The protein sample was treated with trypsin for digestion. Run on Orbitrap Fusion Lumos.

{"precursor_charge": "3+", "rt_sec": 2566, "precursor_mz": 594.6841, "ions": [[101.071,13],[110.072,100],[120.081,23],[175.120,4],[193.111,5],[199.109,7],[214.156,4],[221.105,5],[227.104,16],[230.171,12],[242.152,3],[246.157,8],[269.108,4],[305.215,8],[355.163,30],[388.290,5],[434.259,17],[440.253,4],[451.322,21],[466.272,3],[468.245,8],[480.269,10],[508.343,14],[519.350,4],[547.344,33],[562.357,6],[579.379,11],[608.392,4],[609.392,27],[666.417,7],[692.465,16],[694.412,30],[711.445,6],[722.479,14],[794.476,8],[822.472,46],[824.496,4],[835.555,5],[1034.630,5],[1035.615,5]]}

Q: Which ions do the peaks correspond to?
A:
- 451.322: y1 +K(tmtpro)
- 579.379: y2 +Q
- 692.465: y3 +L
- 434.259: b1 +(tmtpro)-E
- 547.344: b2 +L
- 694.412: b3 +F
- 822.472: b4 +Q
- 480.269: b5^2 +H
- 562.357: y2-17
- 519.350: a2
- 666.417: a3
- 794.476: a4
- 214.156: int(LQ-28)
- 242.152: int(LQ)
- 269.108: int(HM)
- 101.071: immonium Q
- 110.072: immonium H
- 120.081: immonium F
- 305.215: intact tag

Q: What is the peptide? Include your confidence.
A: (tmtpro)-ELFQHMLQK(tmtpro) (99%)

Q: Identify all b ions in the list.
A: b1, b2, b3, b4 and b5.

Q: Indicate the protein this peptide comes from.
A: Alpha-tubulin N-acetyltransferase 1 (Atat1, Q8K341), residues 138 to 146.

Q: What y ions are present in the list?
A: y1, y2 and y3.